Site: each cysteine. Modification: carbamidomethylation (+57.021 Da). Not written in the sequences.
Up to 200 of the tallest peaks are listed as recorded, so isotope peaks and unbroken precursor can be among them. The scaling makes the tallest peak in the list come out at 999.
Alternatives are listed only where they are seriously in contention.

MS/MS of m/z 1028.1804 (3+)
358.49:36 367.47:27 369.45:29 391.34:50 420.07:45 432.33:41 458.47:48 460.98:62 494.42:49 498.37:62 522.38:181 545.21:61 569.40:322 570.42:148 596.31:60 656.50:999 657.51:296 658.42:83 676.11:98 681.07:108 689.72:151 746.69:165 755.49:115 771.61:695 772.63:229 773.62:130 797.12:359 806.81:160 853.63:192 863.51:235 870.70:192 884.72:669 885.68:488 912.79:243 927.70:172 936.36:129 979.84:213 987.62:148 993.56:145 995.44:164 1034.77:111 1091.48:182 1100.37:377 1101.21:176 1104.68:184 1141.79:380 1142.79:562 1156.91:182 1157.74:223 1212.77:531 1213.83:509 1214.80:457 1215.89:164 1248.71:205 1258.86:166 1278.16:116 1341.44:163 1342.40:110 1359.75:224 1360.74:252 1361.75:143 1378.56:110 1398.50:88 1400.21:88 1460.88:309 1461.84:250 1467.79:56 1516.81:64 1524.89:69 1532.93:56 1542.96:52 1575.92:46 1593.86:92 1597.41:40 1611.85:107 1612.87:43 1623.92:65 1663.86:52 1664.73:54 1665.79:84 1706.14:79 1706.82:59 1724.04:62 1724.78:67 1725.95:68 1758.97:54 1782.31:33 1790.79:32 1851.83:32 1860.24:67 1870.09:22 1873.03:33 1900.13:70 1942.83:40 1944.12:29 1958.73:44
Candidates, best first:
  IPSTQQAHGLASGENMTFAQELDSPALIR, 99%
Chemical formula: C132H212N38O45S
Theoretical neutral mass: 3081.5189 Da
Explained intensity: 55%
Bond coverage: 16 of 28
Protein: Protein DDI1 homolog 1 (Ddi1, Q9DAF3)
Taxon: Mus musculus
Observed mass: 3081.519 Da
Order not fixed by the main ion series: I1-H8, L10-A11, Q20-E21, P25-L27, I28-R29
Interpreted peaks: {"432.33": "b8²⁺", "460.98": "b9²⁺", "569.40": "y5", "570.42": "y5+i", "596.31": "b12²⁺", "656.50": "y6", "657.51": "y6+i", "689.72": "b14²⁺", "746.69": "b15²⁺", "771.61": "y7", "772.63": "y7+i", "853.63": "y15²⁺ or b17-H2O²⁺", "863.51": "b8", "884.72": "y8", "885.68": "y8+i", "936.36": "b18²⁺", "1100.37": "b21²⁺", "1104.68": "b11", "1141.79": "y10", "1156.91": "b22²⁺", "1212.77": "y11", "1213.83": "y11+i", "1248.71": "b13", "1359.75": "y12 or b14-H2O", "1360.74": "b14-NH3", "1361.75": "b14-NH3+i", "1398.50": "b27²⁺", "1460.88": "y13", "1461.84": "y13+i", "1706.82": "b17-NH3", "1724.04": "b17"}

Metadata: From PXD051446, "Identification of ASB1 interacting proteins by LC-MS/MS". The sample under study is from Mus musculus. Conditions of this sample: material: testis; treatment: anti-ASB1 immunoprecipitation; extract: immunoprecipitate, in-gel tryptic digest. Enzymatic digestion was performed using trypsin. Which instrument? LTQ Orbitrap Velos. Fragments were measured at unit resolution, so match them within 0.5 m/z.